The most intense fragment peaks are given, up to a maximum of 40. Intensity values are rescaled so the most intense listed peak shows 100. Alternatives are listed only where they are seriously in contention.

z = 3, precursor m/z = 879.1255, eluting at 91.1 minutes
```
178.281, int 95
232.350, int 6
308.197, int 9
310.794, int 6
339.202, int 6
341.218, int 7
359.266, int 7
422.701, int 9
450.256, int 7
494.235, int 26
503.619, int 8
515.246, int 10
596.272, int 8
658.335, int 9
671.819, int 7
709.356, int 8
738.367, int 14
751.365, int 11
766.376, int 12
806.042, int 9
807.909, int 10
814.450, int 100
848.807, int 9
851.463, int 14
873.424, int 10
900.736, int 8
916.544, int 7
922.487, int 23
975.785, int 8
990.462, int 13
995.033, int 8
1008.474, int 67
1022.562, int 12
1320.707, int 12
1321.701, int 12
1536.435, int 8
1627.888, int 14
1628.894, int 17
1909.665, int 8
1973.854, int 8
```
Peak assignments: {"814.450": "y15^2", "1008.474": "b9", "494.235": "b4", "922.487": "y8", "1628.894": "y15 M+1", "738.367": "y6", "1627.888": "y15", "990.462": "b9-H2O", "1321.701": "y12 M+1", "1320.707": "y12", "751.365": "b14^2", "807.909": "b15^2", "515.246": "PTTSQ internal", "658.335": "b12^2", "308.197": "PPI internal"}
Rank 1: HNELPTTSQPPIGELVALYEELGK
Confidence in the match: 90%
Could also be: none
Mods: none | Calculated mass: 2634.3541 Da | Mass error: +0.2 ppm | Backbone bonds with an ion: 7 of 23 | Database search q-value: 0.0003 | From protein: Protein DegV (degV, P32436) | Species: Bacillus subtilis | Measured neutral mass: 2634.355 Da | Order taken from the database: H1-L4, P5-Q9, P10-I12, G13-E14, A17-L18, Y19-K24

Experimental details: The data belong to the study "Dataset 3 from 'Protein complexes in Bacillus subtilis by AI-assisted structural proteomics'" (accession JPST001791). The sample originates from Bacillus subtilis subsp. subtilis str. 168. Protein digestion was performed with trypsin. Mass spectrometer: Orbitrap Fusion Lumos.